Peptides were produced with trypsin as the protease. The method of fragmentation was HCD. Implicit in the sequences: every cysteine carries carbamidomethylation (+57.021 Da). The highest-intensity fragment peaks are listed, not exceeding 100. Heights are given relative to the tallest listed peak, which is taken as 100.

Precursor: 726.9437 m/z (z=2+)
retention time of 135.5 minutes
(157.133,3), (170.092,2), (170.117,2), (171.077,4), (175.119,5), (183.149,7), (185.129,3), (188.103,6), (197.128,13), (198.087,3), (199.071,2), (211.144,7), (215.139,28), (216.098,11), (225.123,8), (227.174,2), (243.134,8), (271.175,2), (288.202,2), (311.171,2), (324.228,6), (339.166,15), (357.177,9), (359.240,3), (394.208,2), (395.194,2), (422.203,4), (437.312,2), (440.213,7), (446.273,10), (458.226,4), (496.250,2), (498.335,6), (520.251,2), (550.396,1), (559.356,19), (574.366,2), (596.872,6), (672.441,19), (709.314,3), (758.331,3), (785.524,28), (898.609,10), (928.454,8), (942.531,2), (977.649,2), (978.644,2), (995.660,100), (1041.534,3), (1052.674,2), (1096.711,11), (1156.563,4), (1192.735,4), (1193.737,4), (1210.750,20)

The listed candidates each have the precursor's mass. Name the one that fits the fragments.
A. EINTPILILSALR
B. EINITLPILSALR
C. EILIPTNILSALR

Candidate A.

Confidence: confident, 99%
Identified fragments:
mz,ion
995.660,y9
785.524,y7
215.139,a2
1210.750,y11
672.441,y6
559.356,y5
339.166,b3-H2O
216.098,internal NT
1096.711,y10
446.273,y4
898.609,y8
357.177,b3
225.123,b2-H2O
243.134,b2
183.149,internal PI-CO
211.144,internal PI
440.213,b4-H2O
188.103,internal NT-CO
324.228,internal PIL
596.872,y11-H2O++
498.335,y9++
175.119,y1
1193.737,y11-H2O 13C
458.226,b4
1192.735,y11-H2O
198.087,internal NT-H2O
359.240,y3
437.312,internal PILI
978.644,y9-NH3
288.202,y2
271.175,y2-NH3
227.174,internal IL
977.649,y9-H2O
550.396,internal PILIL
Likely interfering peptide: ALIDLGLFDYSAR (2+, m/z 727.39): b2 185.129, y4 496.250, y8 928.454, y9 1041.534, y10 1156.563